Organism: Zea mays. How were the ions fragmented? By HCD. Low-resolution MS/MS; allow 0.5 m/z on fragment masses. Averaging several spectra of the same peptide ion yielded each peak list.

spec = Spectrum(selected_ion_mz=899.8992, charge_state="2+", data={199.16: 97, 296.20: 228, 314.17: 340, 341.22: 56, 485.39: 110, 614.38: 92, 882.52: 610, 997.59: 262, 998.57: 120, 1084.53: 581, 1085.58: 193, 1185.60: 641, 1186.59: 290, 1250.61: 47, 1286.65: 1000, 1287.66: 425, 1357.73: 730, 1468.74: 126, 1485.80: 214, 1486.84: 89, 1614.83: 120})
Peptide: SPEQATTSDQVADMYR
Confidence: firm
Also possible: -
Formula: C73H115N21O30S
Share of listed intensity explained: 97%
Ion assignments:
m/z 1286.65: y11
m/z 1357.73: y12
m/z 1185.60: y10
m/z 882.52: y7
m/z 1084.53: y9
m/z 1287.66: y11 M+1
m/z 314.17: b3
m/z 1186.59: y10 M+1
m/z 997.59: y8
m/z 296.20: b3-H2O
m/z 1485.80: y13
m/z 1085.58: y9 M+1
m/z 1468.74: y13-NH3
m/z 998.57: y8 M+1
m/z 1614.83: y14
m/z 485.39: a5
m/z 614.38: b6
m/z 1486.84: y13 M+1